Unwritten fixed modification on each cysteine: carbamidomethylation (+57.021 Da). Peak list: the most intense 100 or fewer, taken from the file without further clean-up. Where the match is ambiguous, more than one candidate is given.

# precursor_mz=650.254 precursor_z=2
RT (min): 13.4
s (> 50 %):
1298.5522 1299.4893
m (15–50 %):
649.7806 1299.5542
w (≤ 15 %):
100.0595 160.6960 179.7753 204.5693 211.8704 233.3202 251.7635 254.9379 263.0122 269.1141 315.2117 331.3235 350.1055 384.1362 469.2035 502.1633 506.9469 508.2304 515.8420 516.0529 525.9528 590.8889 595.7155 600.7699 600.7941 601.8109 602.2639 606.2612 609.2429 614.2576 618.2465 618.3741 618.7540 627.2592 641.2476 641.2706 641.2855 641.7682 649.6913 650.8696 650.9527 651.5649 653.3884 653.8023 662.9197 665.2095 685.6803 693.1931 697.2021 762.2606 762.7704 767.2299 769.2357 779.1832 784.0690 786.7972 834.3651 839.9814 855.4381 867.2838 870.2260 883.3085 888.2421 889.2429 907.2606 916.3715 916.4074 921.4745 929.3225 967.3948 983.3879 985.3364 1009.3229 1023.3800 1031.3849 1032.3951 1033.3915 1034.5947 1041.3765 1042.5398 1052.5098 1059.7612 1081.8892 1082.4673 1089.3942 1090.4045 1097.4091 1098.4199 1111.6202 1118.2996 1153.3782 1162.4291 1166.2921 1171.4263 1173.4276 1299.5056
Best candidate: HMDGM[Oxidation]Y[Phospho]GPPAK, 90%
Modifications: oxidation on M5 and phosphorylation on Y6
Elemental formula: C52H79N14O19PS2
Organism: Homo sapiens
Precursor neutral mass: 1298.493 Da
Residues the ladder does not order: G4-G7, P8-A10
Ion assignments: 384.1362 b3; 618.2465 p-CH4SO²⁺; 641.2476 p-H2O²⁺; 870.2260 b7-H2O; 888.2421 b7; 916.3715 y8; 967.3948 y9-CH4SO; 1031.3849 y9; 1032.3951 y9 isotope; 1033.3915 y9 2nd isotope; 1153.3782 b10; 1162.4291 y10; 1299.4893 p

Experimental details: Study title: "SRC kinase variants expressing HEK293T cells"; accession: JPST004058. Derived from Homo sapiens. The sample: strain: HEK293T; material: cell lysate; extract: TiO2 phosphopeptide enrichment. Cleavage enzyme: trypsin.